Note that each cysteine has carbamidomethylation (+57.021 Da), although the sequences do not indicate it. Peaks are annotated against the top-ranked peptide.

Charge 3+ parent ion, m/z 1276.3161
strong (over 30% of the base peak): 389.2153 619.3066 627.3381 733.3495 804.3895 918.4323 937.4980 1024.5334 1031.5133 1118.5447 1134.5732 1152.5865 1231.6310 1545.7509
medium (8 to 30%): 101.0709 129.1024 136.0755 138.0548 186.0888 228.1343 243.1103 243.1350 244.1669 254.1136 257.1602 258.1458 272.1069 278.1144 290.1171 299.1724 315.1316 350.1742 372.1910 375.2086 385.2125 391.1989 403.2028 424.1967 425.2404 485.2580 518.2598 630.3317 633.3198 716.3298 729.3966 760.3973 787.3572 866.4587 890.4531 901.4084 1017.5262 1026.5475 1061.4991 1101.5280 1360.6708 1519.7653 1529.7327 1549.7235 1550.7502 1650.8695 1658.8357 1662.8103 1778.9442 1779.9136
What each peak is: y3 = 389.22, y4 = 518.26, y5 = 619.31, y6 = 733.35, y7 = 804.39, y8 = 918.43, y9 = 1031.51, y10 = 1118.54, y11 = 1231.63, y12 = 1360.67, y14 = 1545.75, y15 = 1658.84, b3 = 290.12, b4 = 403.20, b6 = 630.33, b7 = 729.40, b8 = 866.46, b9 = 937.50, b10 = 1024.53, b11 = 1152.59, y1-H2O = 129.10, y2-H2O = 257.16, y2-NH3 = 258.15, y3-NH3 = 372.19, y6-NH3 = 716.33, y7-NH3 = 787.36, y8-NH3 = 901.41, y10-NH3 = 1101.53, b3-H2O = 272.11, b11-H2O = 1134.57, b15-NH3 = 1519.77, a4 = 375.21, internal-GQ = 186.09, internal-VQ = 228.13, internal-NQ = 243.11, internal-LE = 243.14, internal-NY = 278.11, internal-LGQ = 299.17, internal-GQE = 315.13, internal-PSSL = 385.21, internal-INY = 391.20, internal-HASQ = 424.20, internal-PSSLLE = 627.34, Q immonium = 101.07, Y immonium = 136.08
Peptide candidates: {"MSALVQVHASQPSSLLEINYLGQELSLNANTENQK": "very high"}
PTMs: none
Elemental formula: C164H268N46O57S
Precursor error: +1.5 ppm
Cleavages seen: 20 of 34
Protein match: Apolipoprotein B-100 isoform X1 (APOB, A0A6J2FF83)
Protein positions: 3490-3524
Species: Zalophus californianus
Observed mass: 3825.926 Da
Order not fixed by the main ion series: M1-A3, V5-Q6, P12-Y20, G22-Q23, N33-K35

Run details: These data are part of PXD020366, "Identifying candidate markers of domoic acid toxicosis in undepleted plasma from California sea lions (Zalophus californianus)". The sample was sourced from Zalophus californianus. Conditions of this sample: material: plasma, undepleted. The protein sample was treated with trypsin for digestion. Which instrument? Orbitrap Fusion Lumos.